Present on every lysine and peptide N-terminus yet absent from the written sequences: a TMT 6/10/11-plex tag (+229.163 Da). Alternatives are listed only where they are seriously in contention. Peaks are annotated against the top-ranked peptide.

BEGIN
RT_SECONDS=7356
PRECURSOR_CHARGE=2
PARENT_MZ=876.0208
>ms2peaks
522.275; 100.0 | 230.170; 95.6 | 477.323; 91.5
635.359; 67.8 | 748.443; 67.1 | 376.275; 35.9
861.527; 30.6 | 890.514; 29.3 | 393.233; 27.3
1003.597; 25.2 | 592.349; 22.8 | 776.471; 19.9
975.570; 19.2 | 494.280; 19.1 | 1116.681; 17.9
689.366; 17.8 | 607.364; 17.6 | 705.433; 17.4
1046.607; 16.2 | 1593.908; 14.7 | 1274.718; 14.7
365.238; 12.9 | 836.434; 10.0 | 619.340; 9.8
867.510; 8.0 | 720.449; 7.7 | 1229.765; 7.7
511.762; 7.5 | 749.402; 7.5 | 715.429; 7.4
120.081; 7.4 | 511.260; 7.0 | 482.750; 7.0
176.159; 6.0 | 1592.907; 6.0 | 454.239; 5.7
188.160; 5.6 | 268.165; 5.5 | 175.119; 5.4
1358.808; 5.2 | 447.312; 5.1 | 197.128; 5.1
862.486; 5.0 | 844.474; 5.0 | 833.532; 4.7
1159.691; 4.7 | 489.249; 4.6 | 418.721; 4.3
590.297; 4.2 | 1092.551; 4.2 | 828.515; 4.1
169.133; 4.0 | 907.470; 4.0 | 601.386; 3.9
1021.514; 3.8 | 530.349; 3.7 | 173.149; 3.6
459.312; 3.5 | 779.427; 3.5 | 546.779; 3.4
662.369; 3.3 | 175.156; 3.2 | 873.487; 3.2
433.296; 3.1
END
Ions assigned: 230.170 -> intact tag, 365.238 -> a1, 376.275 -> y1, 393.233 -> b1, 459.312 -> y2-H2O, 477.323 -> y2, 494.280 -> a2, 522.275 -> b2, 592.349 -> y3, 607.364 -> a3, 635.359 -> b3, 705.433 -> y4, 720.449 -> a4, 748.443 -> b4, 776.471 -> y5, 833.532 -> a5, 861.527 -> b5, 867.510 -> prec-NH3++, 873.487 -> y6-NH3, 890.514 -> y6, 975.570 -> b6, 1003.597 -> y7, 1046.607 -> b7, 1116.681 -> y8, 1159.691 -> b8, 1229.765 -> y9, 1274.718 -> b9, 1358.808 -> y10
Ranking:
1. YEILLNALDTK 99%
Modifications: only the fixed ones
Molecular formula: C75[13C]8H137N15[15N]2O23
Calculated monoisotopic mass: 1750.0282 Da
Precursor mass error: -0.7 ppm
Explained intensity: 79%
Bonds covered: 10 of 10
Protein: Cathepsin F (CtsF, Q9VN93)
Position in protein: 105-115
Taxon: Drosophila melanogaster
Measured neutral mass: 1750.027 Da

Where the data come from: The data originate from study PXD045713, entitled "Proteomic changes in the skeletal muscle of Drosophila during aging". The sample was prepared from Drosophila melanogaster. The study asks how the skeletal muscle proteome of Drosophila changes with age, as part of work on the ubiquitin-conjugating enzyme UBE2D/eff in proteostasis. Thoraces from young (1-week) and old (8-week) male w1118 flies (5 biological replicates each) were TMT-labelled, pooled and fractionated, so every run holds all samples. Experimental condition: run type: fraction series; strain: w1118; material: thorax (skeletal muscle), male; mixed conditions: age 1 week and 8 weeks; fraction: 7. The protein sample was treated with trypsin for digestion. Instrument and fragmentation method: Orbitrap Fusion, HCD.